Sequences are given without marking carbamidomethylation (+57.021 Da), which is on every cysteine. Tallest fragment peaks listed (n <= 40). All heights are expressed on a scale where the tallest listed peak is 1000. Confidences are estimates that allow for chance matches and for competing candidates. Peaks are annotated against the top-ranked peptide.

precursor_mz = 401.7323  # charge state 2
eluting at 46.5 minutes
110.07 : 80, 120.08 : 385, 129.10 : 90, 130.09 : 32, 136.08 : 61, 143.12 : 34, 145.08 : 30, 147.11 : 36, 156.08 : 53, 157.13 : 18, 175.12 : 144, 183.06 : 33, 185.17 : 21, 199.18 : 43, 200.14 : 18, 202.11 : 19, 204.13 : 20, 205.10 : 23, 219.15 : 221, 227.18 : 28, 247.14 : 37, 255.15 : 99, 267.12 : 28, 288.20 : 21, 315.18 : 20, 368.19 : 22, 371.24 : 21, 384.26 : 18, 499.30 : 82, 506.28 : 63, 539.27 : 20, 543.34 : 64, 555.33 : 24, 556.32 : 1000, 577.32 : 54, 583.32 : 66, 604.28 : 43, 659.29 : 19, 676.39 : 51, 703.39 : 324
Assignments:
m/z 175.12: y1+ +R
m/z 371.24: y3+ +VP
m/z 499.30: y5+ +GA
m/z 556.32: y6+ +G
m/z 703.39: y7+ +F
m/z 247.14: b2+ +VF
m/z 255.15: y2-NH3+
m/z 219.15: a2+
m/z 205.10: internal-FG
m/z 120.08: imm F
Peptide call: VFGGAVPR
ID confidence: near certain, 98%
Lower-ranked matches: n/a
Mods: none | Formula: C37H59N11O9 | Mass error: +0.4 ppm | Share of listed intensity explained: 67% | Backbone bonds with an ion: 5 of 7 | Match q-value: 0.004 | Neutral mass: 801.450 Da

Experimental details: Enzymatic digestion was performed using trypsin. The instrument used was Orbitrap Exploris 480.